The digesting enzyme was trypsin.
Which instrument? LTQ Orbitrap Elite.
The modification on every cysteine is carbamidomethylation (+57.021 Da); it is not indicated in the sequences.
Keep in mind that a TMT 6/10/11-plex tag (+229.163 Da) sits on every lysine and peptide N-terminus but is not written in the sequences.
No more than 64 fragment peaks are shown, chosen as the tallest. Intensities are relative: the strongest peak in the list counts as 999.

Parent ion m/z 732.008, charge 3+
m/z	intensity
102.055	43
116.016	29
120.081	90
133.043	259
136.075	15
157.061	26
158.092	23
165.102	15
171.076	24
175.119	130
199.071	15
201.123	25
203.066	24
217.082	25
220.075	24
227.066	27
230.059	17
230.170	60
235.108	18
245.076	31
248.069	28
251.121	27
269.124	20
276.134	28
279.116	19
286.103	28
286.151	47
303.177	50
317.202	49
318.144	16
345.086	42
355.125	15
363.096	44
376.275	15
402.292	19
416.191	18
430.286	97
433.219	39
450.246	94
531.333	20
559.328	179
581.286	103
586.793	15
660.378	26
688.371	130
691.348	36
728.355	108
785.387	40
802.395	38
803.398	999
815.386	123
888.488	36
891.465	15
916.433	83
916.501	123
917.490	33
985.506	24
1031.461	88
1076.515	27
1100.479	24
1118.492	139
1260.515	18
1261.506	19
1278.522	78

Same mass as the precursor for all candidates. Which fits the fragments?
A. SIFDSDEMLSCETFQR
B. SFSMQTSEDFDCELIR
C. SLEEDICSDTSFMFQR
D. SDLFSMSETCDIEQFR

C fits best. Matching the b and y ions to the spectrum gives 5 for A, 2 for B, 16 for C and 3 for D.

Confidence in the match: very high
Matched peaks:
102.055  Imm-E
120.081  Imm-F
133.043  Imm-C(cam)
158.092  y1-NH3+
175.119  y1+
199.071  int DT-H2O
203.066  int SD
217.082  int DT
220.075  int CS-CO
227.066  int ED-H2O
230.059  int CS-H2O
230.170  intact tag
235.108  int SF
245.076  int ED
248.069  int CS
251.121  int FM-CO
276.134  int FQ
279.116  int FM
286.151  y2-NH3+
303.177  y2+
317.202  b1+
345.086  int CSD-H2O
363.096  int CSD
402.292  a2+
430.286  b2+
433.219  y3-NH3+
450.246  y3+
531.333  a3+
559.328  b3+
581.286  y4+
660.378  a4+
688.371  b4+
728.355  y5+
785.387  b5-H2O+
803.398  b5+
815.386  y6+
916.433  y7+
1031.461  y8+
1076.515  b7+
1100.479  y9-H2O+
1118.492  y9+
1260.515  y10-H2O+
1261.506  y10-NH3+
1278.522  y10+